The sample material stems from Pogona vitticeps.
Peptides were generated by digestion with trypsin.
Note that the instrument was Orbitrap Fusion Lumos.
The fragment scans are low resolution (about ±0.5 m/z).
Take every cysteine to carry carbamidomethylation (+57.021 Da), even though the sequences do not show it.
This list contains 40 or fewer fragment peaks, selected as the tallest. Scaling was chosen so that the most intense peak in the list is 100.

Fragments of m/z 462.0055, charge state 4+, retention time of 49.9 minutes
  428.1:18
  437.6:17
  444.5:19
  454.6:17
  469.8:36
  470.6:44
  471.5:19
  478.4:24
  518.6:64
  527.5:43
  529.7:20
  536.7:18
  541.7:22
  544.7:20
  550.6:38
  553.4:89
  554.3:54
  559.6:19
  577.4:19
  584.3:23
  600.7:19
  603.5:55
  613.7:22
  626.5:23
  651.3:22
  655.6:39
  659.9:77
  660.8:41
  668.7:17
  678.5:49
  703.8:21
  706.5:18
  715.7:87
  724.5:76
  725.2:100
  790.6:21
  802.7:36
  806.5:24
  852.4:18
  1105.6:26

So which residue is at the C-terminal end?
Residue: arginine (R).

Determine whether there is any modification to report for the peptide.
None to report.

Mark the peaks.
550.6 -> y4; 678.5 -> y5 +K; 806.5 -> y6 +K; 1105.6 -> y9 +ADL; 553.4 -> y9(2+); 659.9 -> y11(2+) +NV; 724.5 -> y12(2+) +E; 802.7 -> y14(2+) +GV; 527.5 -> b6; 584.3 -> b12(2+)

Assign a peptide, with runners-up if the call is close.
GLAGVENVADLKKNFNR
Confidence in the match: 99%